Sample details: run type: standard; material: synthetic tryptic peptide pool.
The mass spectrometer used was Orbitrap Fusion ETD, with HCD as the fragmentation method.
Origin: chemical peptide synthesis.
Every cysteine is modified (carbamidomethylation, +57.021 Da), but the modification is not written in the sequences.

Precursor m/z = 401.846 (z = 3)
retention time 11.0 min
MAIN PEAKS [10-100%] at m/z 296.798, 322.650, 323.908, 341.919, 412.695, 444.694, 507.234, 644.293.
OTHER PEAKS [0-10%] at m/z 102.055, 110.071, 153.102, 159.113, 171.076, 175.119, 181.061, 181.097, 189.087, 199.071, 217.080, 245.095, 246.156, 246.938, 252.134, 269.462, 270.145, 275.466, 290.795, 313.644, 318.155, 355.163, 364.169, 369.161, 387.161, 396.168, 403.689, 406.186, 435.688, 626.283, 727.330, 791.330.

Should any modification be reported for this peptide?
Yes. Modification entry: oxidation on M5.

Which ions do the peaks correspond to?
y(7)^2 (444.694), y(5) (644.293), y(7)-CH4SO^2 (412.695), y(7)^3 (296.798), y(4) (507.234), y(5)^2 (322.650), y(6)^2 (396.168), y(6)-CH4SO^2 (364.169), y(3) (406.186), y(7)-H2O^2 (435.688), b(2)-H2O (199.071), y(5)-H2O^2 (313.644), y(6)-CH4SO (727.330), imm(H) (110.071), y(6) (791.330), y(2) (246.156), y(6)-H2O^2 (387.161), a(2) (189.087), a(1) (102.055), y(1) (175.119), y(5)-H2O (626.283), b(2) (217.080)

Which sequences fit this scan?
ESVPM[+15.9949]HTCAR
Posterior probability: 99%
Next best: -